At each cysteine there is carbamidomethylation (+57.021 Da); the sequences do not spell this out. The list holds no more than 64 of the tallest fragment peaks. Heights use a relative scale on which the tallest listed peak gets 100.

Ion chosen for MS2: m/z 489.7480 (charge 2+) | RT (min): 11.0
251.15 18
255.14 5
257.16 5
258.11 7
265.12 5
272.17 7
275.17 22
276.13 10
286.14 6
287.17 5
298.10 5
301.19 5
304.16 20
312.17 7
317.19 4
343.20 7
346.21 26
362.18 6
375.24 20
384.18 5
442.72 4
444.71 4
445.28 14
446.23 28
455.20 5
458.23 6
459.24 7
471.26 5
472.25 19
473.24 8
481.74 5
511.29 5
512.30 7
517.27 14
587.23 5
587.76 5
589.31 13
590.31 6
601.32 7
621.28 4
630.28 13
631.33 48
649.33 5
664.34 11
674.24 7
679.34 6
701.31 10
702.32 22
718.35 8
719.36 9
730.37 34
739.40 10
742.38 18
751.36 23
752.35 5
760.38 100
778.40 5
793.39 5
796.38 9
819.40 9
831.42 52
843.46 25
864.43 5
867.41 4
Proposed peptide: FAEGEVAGAK
Match probability: 99%
Mods: none
Theoretical neutral mass: 977.4818 Da
Intensity explained: 31%
Bond coverage: 5 of 9
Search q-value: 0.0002
Protein's organism: Myxococcus xanthus
What each peak is: y3-H2O 257.16 | int(AEG) 258.11 | y3 275.17 | int(GEV) 286.14 | y4 346.21 | y5 445.28 | y8-H2O 742.38 | y8 760.38 | y9 831.42

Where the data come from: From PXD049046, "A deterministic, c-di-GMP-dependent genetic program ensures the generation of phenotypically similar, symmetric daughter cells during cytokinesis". The sample originates from Myxococcus xanthus. Sample details: material: cells; treatment: biotin 100 µM and cephalexin 35 µg/ml; time: 4 h; medium: 1% CTT liquid medium; extract: streptavidin enrichment of biotinylated proteins, on-bead tryptic digest. Cleavage enzyme: trypsin. Data were collected with HCD fragmentation on Orbitrap Exploris 480.